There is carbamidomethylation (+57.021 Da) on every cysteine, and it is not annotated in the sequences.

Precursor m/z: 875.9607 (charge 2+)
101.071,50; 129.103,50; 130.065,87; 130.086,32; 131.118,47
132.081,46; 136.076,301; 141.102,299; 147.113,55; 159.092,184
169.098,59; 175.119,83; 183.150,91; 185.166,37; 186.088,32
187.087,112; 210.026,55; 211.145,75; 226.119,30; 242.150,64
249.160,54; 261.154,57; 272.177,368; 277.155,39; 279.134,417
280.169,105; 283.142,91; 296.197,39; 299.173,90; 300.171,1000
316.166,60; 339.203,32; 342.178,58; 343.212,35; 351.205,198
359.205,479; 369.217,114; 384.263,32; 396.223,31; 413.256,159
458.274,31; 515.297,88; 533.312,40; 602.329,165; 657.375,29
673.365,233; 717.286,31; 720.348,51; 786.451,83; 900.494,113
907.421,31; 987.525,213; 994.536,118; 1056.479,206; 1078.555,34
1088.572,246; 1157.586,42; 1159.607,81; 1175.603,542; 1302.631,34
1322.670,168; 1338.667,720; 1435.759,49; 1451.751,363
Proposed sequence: LWIYSTSNLASGVP[Oxidation]AR, likely
Measured neutral mass: 1749.907 Da
What each peak is:
- immonium Y, 136.076
- immonium W, 159.092
- y1, 175.119
- IY-CO internal, 249.160
- a2, 272.177
- IY internal, 277.155
- NLA internal, 299.173
- b2, 300.171
- y3-NH3, 342.178
- y3, 359.205
- b3, 413.256
- y4, 458.274
- y5, 515.297
- y6, 602.329
- y7, 673.365
- y8, 786.451
- y9, 900.494
- y10, 987.525
- b9, 1078.555
- y11, 1088.572
- y12-H2O, 1157.586
- y12, 1175.603
- y13, 1338.667
- y14, 1451.751

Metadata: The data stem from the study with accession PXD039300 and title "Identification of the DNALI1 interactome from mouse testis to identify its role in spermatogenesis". Species of origin: Mus musculus. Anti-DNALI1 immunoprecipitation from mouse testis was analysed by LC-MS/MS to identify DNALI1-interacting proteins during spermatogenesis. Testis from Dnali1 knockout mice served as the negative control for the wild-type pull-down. Sample details: material: testis; genotype: wild type; treatment: anti-DNALI1 immunoprecipitation; extract: anti-DNALI1 immunoprecipitate; method: Orbitrap Fusion HCD DDA. The enzyme used for digestion was trypsin. Where isotope peaks gave a fragment's charge, it was converted to its singly charged m/z.